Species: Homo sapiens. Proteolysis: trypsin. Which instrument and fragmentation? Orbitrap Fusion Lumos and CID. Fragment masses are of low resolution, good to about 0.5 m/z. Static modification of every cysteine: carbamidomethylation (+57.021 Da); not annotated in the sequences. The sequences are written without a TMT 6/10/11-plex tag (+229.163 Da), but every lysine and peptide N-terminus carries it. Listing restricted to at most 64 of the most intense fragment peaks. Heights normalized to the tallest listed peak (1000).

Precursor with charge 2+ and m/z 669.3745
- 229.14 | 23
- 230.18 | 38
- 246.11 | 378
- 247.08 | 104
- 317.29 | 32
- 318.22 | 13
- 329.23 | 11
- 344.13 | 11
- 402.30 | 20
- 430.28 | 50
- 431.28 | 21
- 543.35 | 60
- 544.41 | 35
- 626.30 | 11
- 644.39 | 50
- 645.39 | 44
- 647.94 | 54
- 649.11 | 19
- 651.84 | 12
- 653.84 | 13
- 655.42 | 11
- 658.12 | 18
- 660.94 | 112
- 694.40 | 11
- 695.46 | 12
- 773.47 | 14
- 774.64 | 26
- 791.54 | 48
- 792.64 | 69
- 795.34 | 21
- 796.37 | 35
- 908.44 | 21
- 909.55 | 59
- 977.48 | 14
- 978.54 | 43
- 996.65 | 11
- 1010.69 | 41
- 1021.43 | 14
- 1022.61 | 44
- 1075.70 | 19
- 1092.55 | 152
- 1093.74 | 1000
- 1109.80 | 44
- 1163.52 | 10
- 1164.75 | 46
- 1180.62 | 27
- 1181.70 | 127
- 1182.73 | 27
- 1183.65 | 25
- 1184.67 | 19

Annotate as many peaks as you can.
- 246.11: y2 +AR
- 795.34: y6
- 908.44: y7 +L
- 317.29: b1 +S
- 430.28: b2 +I
- 543.35: b3 +L
- 644.39: b4 +T
- 791.54: b5 +F
- 1092.55: b7 +WD
- 229.14: y2-NH3
- 773.47: b5-H2O
- 402.30: a2

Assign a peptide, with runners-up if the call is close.
SILTFWDAR
Match confidence: 99%